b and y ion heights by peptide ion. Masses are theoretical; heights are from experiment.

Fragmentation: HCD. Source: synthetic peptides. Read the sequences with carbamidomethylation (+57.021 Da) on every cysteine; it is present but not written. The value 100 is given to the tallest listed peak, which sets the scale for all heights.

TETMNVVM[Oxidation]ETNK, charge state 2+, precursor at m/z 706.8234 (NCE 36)
147.113	7	y1
231.098	100	b2
261.156	21	y2
332.145	39	b3
362.203	28	y3
369.179	8	y6++
491.246	24	y4
577.229	2	b5
638.281	39	y5
676.297	2	b6
737.350	47	y6
836.418	16	y7
950.461	28	y8
1081.502	9	y9
1182.549	9	y10

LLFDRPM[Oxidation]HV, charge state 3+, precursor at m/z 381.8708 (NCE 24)
118.086	2	y1
227.175	8	b2
255.145	4	y2
323.190	1	b5++
328.171	6	y5++
385.684	5	y6++
402.181	1	y3
459.219	100	y7++
499.233	1	y4
513.763	1	b8++
515.761	51	y8++
655.334	1	y5
770.361	3	y6
889.460	1	b7
917.430	1	y7

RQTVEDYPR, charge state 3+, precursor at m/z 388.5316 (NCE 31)
136.589	1	y2++
175.119	35	y1
193.611	2	b3++
272.172	61	y2
285.167	40	b2
386.215	100	b3
435.235	80	y3
446.712	2	b7++
485.283	38	b4
550.262	53	y4
614.326	6	b5
679.305	76	y5
729.353	17	b6
778.373	2	y6

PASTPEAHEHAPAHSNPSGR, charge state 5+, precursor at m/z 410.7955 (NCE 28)
169.097	39	b2
175.119	8	y1
208.616	48	y4++
232.140	21	y2
256.129	16	b3
308.155	11	y9+++
319.172	39	y3
353.161	23	b10+++
357.177	42	b4
376.840	5	b11+++
377.683	31	y7++
413.202	11	y8++
416.225	100	y4
454.230	5	b5
460.709	10	b9++
461.728	65	y9++
466.220	21	y13+++
478.557	7	b14+++
489.899	34	y14+++
497.247	15	y10++
507.567	9	b15+++
529.239	36	b10++
530.268	19	y5
532.914	20	y15+++
545.582	10	b16+++
564.757	11	b11++
565.265	53	y16+++
565.776	13	y11++
583.272	5	b6
617.300	34	y6
630.297	7	y12++
648.802	12	b13++
754.359	7	y7
825.396	7	y8
922.449	5	y9

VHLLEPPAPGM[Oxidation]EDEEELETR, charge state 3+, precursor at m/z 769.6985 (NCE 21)
175.119	1	y1
237.135	2	b2
276.167	2	y2
345.203	2	b6++
350.219	2	b3
393.729	3	b7++
405.209	3	y3
429.248	3	b8++
453.214	1	y7++
463.303	2	b4
477.774	1	b9++
506.285	1	b10++
518.293	2	y4
575.249	1	y9++
579.802	1	b11++
592.345	25	b5
644.324	1	b12++
647.336	2	y5
648.767	2	y10++
689.398	3	b6
701.837	1	b13++
725.804	100	y12++
761.322	1	y13++
766.359	1	b14++
776.378	3	y6
786.451	1	b7
809.849	1	y14++
830.880	1	b15++
857.488	33	b8
858.375	16	y15++
895.401	1	b16++
905.421	2	y7
922.896	1	y16++
951.943	1	b17++
979.438	1	y17++
1011.562	1	b10
1016.464	1	b18++
1020.448	3	y8
1035.980	1	y18++
1066.988	1	b19++
1149.491	2	y9
1158.598	1	b11
1296.526	1	y10
1353.547	1	y11
1450.600	3	y12
1521.637	1	y13

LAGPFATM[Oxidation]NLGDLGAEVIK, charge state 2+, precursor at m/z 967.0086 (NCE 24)
147.113	11	y1
185.128	3	b2
242.150	4	b3
260.197	21	y2
339.203	2	b4
359.265	14	y3
486.271	14	b5
488.308	10	y4
557.308	27	b6
559.345	6	y5
616.366	24	y6
658.356	5	b7
688.858	2	y13++
724.377	3	y14++
729.451	22	y7
805.391	7	b8
844.477	9	y8
846.437	50	y16++
874.948	100	y17++
901.499	46	y9
910.467	13	y18++
919.434	6	b9
1014.583	13	y10
1032.518	11	b10
1089.540	2	b11
1128.626	16	y11
1204.567	7	b12
1275.661	17	y12
1317.651	6	b13
1376.709	34	y13
1447.746	18	y14
1574.752	2	b16
1594.815	3	y15
1673.820	3	b17

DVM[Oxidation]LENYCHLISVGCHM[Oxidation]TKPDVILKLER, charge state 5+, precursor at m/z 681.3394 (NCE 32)
175.119	51	y1
215.103	100	b2
273.174	10	y4++
304.162	11	y2
329.716	21	y5++
362.138	100	b3
386.258	16	y6++
417.246	51	y3
435.792	47	y7++
475.222	8	b4
532.636	9	y13+++
541.832	27	y9++
545.341	79	y4
604.987	14	y15+++
605.880	13	y10++
638.010	9	y16+++
656.403	12	y11++
658.425	93	y5
667.020	28	y17+++
704.715	24	y18+++
729.921	19	y12++
742.410	16	y19+++
771.509	29	y6
788.096	10	y20+++
841.440	16	y21+++
870.577	12	y7
906.977	20	y15++
933.808	14	y23+++
956.511	18	y16++
976.822	17	y24+++
1000.027	29	y17++
1014.517	9	y25+++
1056.569	19	y18++
1082.657	51	y9

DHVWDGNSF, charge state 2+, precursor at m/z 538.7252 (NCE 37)
166.086	62	y1
253.093	100	b2
253.118	19	y2
352.162	70	b3
538.241	9	b4
653.268	15	b5
710.289	13	b6
824.332	7	b7

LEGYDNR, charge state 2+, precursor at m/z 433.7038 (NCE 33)
175.119	26	y1
243.134	18	b2
289.162	46	y2
404.189	10	y3
624.274	100	y5
753.316	43	y6

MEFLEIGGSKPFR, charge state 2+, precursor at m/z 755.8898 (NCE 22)
175.119	9	y1
261.090	13	b2
408.159	34	b3
419.240	20	y3
521.243	9	b4
552.314	9	y10++
625.848	58	y11++
650.285	35	b5
690.370	12	y12++
691.389	25	y6
748.410	100	y7
763.370	12	b6
861.494	62	y8
990.537	38	y9
1103.621	10	y10

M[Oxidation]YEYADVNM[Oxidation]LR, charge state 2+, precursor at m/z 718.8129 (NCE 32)
175.119	11	y1
288.203	7	y2
311.106	100	b2
435.238	5	y3
440.149	96	b3
549.281	25	y4
603.212	6	b4
648.350	34	y5
674.249	2	b5
763.377	46	y6
789.276	2	b6
834.414	63	y7
997.477	90	y8
1126.520	57	y9
1289.583	11	y10